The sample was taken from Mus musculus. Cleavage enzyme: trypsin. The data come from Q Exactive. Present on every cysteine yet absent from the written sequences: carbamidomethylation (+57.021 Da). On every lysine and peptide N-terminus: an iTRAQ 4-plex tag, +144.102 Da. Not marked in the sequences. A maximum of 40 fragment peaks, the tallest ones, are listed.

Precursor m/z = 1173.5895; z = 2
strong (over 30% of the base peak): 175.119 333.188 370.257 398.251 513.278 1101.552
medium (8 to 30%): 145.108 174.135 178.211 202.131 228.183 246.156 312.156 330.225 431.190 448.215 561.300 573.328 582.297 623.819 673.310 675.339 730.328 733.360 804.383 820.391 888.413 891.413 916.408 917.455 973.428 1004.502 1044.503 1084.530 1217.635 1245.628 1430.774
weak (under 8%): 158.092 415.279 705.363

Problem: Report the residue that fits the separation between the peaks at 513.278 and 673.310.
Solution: The gap amounts to 160.032; the matching residue is cysteine (C) with carbamidomethylation at residue mass 160.031.

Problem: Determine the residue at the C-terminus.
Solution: Arginine (R).

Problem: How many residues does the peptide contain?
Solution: The peptide is 19 residues long.

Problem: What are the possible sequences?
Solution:
- GPVDCGWGKPISENLDSAR, probability 99%

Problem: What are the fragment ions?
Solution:
* 333.188 = y3
* 1101.552 = y10
* 513.278 = b4
* 370.257 = a3
* 175.119 = y1
* 398.251 = b3
* 202.131 = b1
* 675.339 = y6
* 1430.774 = y12
* 891.413 = y8
* 1245.628 = b9
* 730.328 = b6
* 888.413 = a7
* 174.135 = a1
* 145.108 = tag ion
* 1217.635 = a9
* 448.215 = y4
* 312.156 = int(PVD)
* 561.300 = y5
* 973.428 = b8
* 673.310 = b5
* 1004.502 = y9
* 330.225 = int(GK)
* 804.383 = y7
* 573.328 = int(GWGK)
* 917.455 = y15++
* 246.156 = y2
* 916.408 = b7
* 1084.530 = y10-NH3
* 431.190 = y4-NH3
* 158.092 = y1-NH3

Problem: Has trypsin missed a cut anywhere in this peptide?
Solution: No missed cleavages.

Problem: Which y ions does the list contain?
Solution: y1, y2, y3, y4, y5, y6, y7, y8, y9, y10, y12 and y15.

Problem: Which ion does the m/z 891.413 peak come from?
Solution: You are looking at y8 at m/z 891.413, which corresponds to the last 8 residues (SENLDSAR), charge 1+.

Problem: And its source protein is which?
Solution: Sperm acrosome membrane-associated protein 1 (Spaca1, Q9DA48), residues 127 to 145.